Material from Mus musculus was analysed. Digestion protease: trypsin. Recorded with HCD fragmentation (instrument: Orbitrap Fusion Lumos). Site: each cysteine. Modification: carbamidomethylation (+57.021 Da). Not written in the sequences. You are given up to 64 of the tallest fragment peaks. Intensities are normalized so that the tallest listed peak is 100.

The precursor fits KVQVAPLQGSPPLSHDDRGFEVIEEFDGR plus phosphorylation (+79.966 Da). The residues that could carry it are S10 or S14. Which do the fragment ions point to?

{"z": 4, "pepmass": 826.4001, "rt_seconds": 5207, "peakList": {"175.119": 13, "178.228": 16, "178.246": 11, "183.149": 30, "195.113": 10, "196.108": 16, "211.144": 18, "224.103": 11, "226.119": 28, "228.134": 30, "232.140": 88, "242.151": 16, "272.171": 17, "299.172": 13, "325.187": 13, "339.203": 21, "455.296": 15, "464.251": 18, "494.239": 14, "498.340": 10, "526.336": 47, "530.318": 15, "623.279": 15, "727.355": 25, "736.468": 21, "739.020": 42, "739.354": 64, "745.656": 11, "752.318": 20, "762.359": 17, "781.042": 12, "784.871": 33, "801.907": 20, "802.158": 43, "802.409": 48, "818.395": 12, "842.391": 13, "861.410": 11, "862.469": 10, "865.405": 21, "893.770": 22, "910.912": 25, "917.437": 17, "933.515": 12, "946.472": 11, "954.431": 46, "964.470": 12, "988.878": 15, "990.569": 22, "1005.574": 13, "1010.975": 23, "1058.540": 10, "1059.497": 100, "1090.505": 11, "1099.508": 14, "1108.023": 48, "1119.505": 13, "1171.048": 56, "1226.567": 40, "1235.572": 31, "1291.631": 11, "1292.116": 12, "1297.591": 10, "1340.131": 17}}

Ion evidence (y16 2+ at 954.431, y18 2+ at 1059.497 and y19 2+ at 1108.023) fits S10, not S14. S10 is the site: KVQVAPLQGS(ph)PPLSHDDRGFEVIEEFDGR.

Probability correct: 99%
Fragment matches:
y1: 175.119
y2: 232.140
y4: 494.239
y5: 623.279
y6: 752.318
y7: 865.405
y8: 964.470
y11: 1297.591
y12 2+: 727.355
y13 2+: 784.871
y14 2+: 842.391
y15 2+: 910.912
y16 2+: 954.431
y17 2+: 1010.975
y18 2+: 1059.497
y19 2+: 1108.023
y19 3+: 739.020
b4: 455.296
b5: 526.336
b7: 736.468
y8-H2O: 946.472
y19-NH3 2+: 1099.508
y21-H3PO4 2+: 1171.048
y23-H3PO4 2+: 1291.631
y24-H3PO4 2+: 1340.131
b2-NH3: 211.144
b3-NH3: 339.203
b10-H3PO4: 990.569
a5: 498.340
precursor-H3PO4 4+: 801.907
internal PP: 195.113
internal VQ: 228.134
internal LQ: 242.151
internal QVA: 299.172
y19 3+ isotope: 739.354
precursor-H3PO4 4+ isotope: 802.158
precursor-H3PO4 4+ 2nd isotope: 802.409